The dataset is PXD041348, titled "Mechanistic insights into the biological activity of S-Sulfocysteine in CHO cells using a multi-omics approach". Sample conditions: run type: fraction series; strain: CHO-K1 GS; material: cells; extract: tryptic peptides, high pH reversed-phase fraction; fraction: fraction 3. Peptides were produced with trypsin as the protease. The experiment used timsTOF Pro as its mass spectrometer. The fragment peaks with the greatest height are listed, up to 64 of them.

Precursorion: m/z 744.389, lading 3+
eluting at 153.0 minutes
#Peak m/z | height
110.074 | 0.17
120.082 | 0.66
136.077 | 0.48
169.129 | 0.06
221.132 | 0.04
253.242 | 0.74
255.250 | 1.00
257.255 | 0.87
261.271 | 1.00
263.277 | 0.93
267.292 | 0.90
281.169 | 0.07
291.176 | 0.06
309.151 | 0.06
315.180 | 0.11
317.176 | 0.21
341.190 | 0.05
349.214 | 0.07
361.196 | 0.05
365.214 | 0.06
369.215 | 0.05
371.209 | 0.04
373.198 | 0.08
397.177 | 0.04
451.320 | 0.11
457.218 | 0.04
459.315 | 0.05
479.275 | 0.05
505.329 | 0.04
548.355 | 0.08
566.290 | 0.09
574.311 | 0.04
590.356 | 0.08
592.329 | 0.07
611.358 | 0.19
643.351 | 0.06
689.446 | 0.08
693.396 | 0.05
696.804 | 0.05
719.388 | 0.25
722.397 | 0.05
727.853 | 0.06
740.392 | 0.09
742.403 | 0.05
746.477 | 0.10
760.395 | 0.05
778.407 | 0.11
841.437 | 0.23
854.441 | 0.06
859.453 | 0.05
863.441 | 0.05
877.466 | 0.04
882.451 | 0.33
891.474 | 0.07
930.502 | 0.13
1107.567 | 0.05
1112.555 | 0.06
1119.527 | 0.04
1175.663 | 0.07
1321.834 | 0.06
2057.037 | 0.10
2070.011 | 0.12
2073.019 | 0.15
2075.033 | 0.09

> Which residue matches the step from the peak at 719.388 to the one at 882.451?
The gap comes to 163.063. The residue that fits is tyrosine (Y), residue mass 163.063.

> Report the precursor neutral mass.
The calculation (m/z − 1.00728) × 3 returns 2230.145 Da.

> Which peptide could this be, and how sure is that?
(tmtpro)-IGDEYFTFITEC(cam)K(tmtpro)
Reliability: 99%

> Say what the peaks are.
120.08 immonium F; 136.08 immonium Y; 451.32 y1+; 719.39 b4+; 740.39 y3+; 841.44 y4+; 882.45 b5+; 1112.56 b7-H2O+

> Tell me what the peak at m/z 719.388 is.
m/z 719.388, ion b4+, the first 4 residues (IGDE), charge 1+.